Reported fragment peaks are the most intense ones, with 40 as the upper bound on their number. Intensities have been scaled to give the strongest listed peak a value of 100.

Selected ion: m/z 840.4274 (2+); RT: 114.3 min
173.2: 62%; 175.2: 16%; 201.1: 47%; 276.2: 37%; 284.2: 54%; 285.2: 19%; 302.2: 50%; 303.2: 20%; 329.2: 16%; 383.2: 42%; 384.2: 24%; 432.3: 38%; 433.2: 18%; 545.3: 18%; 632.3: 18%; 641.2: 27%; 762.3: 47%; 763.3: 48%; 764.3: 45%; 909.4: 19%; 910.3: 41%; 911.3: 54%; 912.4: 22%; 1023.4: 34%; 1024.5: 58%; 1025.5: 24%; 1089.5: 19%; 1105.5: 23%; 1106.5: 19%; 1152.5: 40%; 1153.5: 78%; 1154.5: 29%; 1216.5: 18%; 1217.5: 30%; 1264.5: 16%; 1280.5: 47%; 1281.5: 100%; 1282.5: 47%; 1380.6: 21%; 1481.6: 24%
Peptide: SITVQELM[Oxidation]GC[Carbamidomethyl]LGVTR
Confidence: 0.99
PTMs: oxidation on M8 and carbamidomethylation on C10
Molecular formula: C69H122N20O24S2
Explained intensity: 32%
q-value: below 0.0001
Species: Mus musculus
Observed mass: 1678.840 Da
Order not shown by the fragments: S1-I2, V4-L7, G9-C10, G12-V13
Peak assignments: a2 = 173.2; y1 = 175.2; b2 = 201.1; y2 = 276.2; b3-H2O = 284.2; b3 = 302.2; b4-H2O = 383.2; y4 = 432.3; y5 = 545.3; b6-NH3 = 641.2; y7 = 762.3; y8 = 909.4

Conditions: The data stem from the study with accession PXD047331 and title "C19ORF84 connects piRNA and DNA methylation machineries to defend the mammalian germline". Taxon: Mus musculus. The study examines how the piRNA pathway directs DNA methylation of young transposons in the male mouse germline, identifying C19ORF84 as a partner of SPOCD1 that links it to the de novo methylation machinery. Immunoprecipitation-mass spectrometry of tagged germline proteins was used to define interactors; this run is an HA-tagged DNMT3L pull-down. Protein cleavage by trypsin. Spectra were acquired by HCD fragmentation; the instrument was Orbitrap Fusion Lumos. Fragments were measured at unit resolution, so match them within 0.5 m/z.